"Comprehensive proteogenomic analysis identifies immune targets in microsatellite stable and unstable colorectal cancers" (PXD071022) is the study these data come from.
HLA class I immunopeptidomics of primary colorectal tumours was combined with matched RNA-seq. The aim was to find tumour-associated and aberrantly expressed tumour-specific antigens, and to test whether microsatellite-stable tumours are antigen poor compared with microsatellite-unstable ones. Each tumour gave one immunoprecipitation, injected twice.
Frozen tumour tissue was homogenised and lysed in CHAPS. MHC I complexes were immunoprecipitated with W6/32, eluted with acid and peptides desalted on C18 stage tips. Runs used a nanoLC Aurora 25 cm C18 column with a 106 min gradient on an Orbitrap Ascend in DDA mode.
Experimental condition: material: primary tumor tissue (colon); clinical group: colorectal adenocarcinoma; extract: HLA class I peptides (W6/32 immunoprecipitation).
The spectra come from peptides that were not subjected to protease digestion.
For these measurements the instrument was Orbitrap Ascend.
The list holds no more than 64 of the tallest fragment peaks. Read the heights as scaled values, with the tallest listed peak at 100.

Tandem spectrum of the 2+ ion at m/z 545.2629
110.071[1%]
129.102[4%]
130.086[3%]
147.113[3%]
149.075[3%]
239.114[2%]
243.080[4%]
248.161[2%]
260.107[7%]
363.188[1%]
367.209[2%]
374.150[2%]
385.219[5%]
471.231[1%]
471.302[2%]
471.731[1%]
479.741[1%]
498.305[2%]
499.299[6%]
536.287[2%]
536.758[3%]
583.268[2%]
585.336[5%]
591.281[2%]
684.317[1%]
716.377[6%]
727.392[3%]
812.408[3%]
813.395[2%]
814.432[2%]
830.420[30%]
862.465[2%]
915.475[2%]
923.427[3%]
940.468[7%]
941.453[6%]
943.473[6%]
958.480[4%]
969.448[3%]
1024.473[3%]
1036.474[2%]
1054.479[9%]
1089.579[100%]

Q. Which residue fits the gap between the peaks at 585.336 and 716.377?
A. For a gap of 131.041, the match is methionine (M), with residue mass 131.040.

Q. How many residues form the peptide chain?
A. 9 amino acid residues.

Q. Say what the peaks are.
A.
* 110.071 = H immonium
* 129.102 = y(1)-18
* 130.086 = y(1)-17
* 147.113 = y(1)
* 243.080 = b(2)-17
* 248.161 = y(2)
* 260.107 = b(2)
* 367.209 = y(3)-18
* 374.150 = b(3)
* 385.219 = y(3)
* 471.231 = y(8)-17^2
* 479.741 = y(8)^2
* 498.305 = y(4)
* 585.336 = y(5)
* 716.377 = y(6)
* 812.408 = y(7)-18
* 813.395 = y(7)-17
* 830.420 = y(7)
* 940.468 = y(8)-18
* 941.453 = y(8)-17
* 958.480 = y(8)

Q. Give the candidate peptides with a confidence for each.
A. MQNMSIHTK
Estimated probability: 99%
Likely also present: RTQIPMSEK (2+, m/z 545.29): y(3) 363.188, b(4) 499.299, y(5) 591.281, b(6) 727.392, b(8) 943.473